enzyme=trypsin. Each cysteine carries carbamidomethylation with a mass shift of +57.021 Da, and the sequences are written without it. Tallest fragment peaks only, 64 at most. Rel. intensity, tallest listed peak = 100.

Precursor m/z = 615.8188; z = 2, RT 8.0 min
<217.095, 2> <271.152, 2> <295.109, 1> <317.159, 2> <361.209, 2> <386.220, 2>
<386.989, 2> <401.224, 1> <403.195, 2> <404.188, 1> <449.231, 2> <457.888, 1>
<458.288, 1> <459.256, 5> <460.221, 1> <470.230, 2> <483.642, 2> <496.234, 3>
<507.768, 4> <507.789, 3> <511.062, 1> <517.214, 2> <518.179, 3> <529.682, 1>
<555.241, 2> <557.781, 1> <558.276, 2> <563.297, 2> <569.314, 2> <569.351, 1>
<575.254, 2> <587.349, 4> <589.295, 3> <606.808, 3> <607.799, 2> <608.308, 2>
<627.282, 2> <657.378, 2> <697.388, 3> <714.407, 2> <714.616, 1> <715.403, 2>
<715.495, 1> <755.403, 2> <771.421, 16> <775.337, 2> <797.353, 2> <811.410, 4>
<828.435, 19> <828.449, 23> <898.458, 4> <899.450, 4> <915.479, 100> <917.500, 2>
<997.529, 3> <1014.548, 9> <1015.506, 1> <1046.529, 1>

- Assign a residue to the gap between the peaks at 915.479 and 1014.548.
  Subtraction gives 99.069, which matches the residue mass of valine (V) (99.068).

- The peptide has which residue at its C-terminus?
  Arginine, written R.

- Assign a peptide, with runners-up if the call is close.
  SEVSGGGAKPWR
Certainty: 99%

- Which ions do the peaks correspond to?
  657.378 y5+, 714.407 y6+, 771.421 y7+, 386.220 y7++, 828.449 y8+, 915.479 y9+, 1014.548 y10+, 507.768 y10++, 569.314 y4-NH3+, 697.388 y6-NH3+, 811.410 y8-NH3+, 898.458 y9-NH3+, 449.231 y9-H2O++, 997.529 y10-NH3+, 563.297 y11-H2O++, 627.282 b8-H2O+, 606.808 prec-H2O++